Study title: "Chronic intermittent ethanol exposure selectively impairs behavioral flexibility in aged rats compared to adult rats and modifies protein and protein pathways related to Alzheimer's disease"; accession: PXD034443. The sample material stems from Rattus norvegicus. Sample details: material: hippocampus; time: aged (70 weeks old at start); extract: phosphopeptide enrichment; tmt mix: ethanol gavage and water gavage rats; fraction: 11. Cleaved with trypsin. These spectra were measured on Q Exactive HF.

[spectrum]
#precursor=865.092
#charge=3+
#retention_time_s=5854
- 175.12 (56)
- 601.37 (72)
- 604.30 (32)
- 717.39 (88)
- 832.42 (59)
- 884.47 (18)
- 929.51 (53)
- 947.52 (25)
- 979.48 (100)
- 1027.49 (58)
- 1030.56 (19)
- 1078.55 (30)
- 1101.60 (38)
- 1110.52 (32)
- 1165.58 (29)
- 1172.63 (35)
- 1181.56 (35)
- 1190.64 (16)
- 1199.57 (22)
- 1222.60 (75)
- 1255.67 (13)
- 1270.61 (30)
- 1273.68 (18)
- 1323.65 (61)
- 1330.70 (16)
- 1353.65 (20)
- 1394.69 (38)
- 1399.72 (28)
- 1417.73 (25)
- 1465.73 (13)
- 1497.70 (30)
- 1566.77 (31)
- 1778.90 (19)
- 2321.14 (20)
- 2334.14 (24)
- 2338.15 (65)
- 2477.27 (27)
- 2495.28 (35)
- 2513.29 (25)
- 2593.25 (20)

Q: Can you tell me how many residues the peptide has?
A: Its length is 22 residues.

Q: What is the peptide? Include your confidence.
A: {"[+304.2071]-RGT[+79.9663]GGVDTAATGSVFDISNLDR": "99%"}

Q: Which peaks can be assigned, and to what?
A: y1 175.12, y5 604.30, y6 717.39, y7 832.42, y8 979.48, y9 1078.55, y10 1165.58, y11 1222.60, y12 1323.65, y13 1394.69, y14 1465.73, y15 1566.77, b7 1027.49, b9 1199.57, b10 1270.61, b3-H3PO4 601.37, b7-H3PO4 929.51, b8-H3PO4 1030.56, b8-H2O 1110.52, b9-H3PO4 1101.60, b9-H2O 1181.56, b10-H3PO4 1172.63, b11-H3PO4 1273.68, b11-H2O 1353.65, b12-H3PO4 1330.70, b13-H3PO4 1417.73, b13-H2O 1497.70, b16-H3PO4 1778.90, precursor 2593.25